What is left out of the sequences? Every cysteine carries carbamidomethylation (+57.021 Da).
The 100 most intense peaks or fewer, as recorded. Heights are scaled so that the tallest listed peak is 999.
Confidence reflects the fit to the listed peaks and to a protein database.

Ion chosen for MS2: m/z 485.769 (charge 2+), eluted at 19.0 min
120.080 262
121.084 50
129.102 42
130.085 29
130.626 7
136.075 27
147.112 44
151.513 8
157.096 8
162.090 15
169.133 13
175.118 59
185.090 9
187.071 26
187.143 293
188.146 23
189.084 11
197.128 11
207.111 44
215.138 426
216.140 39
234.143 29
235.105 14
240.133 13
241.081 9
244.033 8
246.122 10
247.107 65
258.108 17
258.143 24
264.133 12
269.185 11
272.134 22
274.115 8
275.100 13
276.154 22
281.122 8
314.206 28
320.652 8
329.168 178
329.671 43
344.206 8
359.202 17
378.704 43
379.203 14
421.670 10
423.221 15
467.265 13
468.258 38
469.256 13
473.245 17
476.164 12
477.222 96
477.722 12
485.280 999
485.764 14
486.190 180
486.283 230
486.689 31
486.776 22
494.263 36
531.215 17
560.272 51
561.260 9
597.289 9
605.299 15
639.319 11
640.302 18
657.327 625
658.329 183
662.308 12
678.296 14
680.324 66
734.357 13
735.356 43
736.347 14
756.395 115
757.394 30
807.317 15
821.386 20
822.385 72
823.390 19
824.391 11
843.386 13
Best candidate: TLVPSNPSR
Probability correct: 99%
Mods: none | Formula: C41H71N13O14 | Theoretical neutral mass: 969.5243 Da | Share of listed intensity explained: 43% | From protein: Gamma-tubulin interacting protein 2 (gip-2, G5EF84) | Position in protein: 265-273
Fragment annotation: {"175.118": "y(1)", "359.202": "y(3)", "473.245": "y(4)", "560.272": "y(5)", "657.327": "y(6)", "329.168": "y(6)^2", "756.395": "y(7)", "378.704": "y(7)^2", "215.138": "b(2)", "314.206": "b(3)", "639.319": "y(6)-H2O", "640.302": "y(6)-NH3", "320.652": "y(6)-NH3^2", "197.128": "b(2)-H2O", "187.143": "a(2)", "485.764": "precursor^2", "157.096": "int(PS-CO)", "185.090": "int(PS)", "188.146": "a(2) M+1", "216.140": "b(2) M+1", "329.671": "y(6)^2 M+1", "379.203": "y(7)^2 M+1", "658.329": "y(6) M+1", "757.394": "y(7) M+1"}

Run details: The sample is from Caenorhabditis elegans. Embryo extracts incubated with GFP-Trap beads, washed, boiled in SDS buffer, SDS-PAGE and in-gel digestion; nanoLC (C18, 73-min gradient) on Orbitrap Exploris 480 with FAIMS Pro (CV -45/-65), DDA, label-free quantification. Protease for the digest: trypsin. MS/MS on Orbitrap Exploris 480, fragmentation by HCD.